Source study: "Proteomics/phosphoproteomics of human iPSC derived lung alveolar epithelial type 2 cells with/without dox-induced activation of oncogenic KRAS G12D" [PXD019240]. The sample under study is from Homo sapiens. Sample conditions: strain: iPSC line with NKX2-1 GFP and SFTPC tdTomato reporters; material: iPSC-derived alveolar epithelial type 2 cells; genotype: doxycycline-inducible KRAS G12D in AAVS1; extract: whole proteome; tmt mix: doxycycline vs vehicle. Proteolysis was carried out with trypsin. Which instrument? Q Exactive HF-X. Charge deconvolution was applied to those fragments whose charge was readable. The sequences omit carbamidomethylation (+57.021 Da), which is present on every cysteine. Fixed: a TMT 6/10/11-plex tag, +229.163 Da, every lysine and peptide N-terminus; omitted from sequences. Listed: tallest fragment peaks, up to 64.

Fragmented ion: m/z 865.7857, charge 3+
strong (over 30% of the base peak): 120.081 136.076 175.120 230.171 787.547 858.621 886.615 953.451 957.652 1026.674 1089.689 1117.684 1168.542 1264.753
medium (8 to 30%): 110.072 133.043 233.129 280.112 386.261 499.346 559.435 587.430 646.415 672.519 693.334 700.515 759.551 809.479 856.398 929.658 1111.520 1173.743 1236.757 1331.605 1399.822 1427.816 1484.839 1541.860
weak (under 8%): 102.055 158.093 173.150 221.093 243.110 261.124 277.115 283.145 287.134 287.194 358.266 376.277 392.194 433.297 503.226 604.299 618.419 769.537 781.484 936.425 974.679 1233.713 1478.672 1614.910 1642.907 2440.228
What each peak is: 175.120 y1 +R, 693.334 y6, 856.398 y7 +Y, 953.451 y8 +P, 1111.520 y10 +GT, 1168.542 y11 +G, 1331.605 y12 +Y, 1478.672 y13 +F, 587.430 b1 +K, 700.515 b2 +L, 787.547 b3 +S, 886.615 b4 +V, 957.652 b5 +A, 1117.684 b6 +C, 1264.753 b7 +F, 1427.816 b8 +Y, 1484.839 b9 +G, 1541.860 b10 +G, 1642.907 b11 +T, 158.093 y1-NH3, 287.134 y2-NH3, 936.425 y8-NH3, 769.537 b3-H2O, 559.435 a1, 672.519 a2, 759.551 a3, 858.621 a4, 929.658 a5, 1089.689 a6, 1236.757 a7, 1399.822 a8, 1614.910 a11, 221.093 internal YG, 233.129 internal PY-CO, 243.110 internal GGQ, 261.124 internal PY, 503.226 internal PYGGQ, 102.055 immonium E, 120.081 immonium F, 133.043 immonium C(cam), 136.076 immonium Y, 230.171 whole tag
Possible identities: {"KLSVACFYGGTPYGGQFER": 0.99}
PTMs: only the fixed ones | Elemental formula: C113[13C]8H181N27[15N]2O32S | Precursor mass error: -0.2 ppm | Intensity explained: 82% | Bond coverage: 14 of 18 | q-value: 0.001 | Protein match: Nucleolar RNA helicase 2 (DDX21, Q9NR30) | Neutral mass: 2594.335 Da | Stretches of unproven order: G14-E18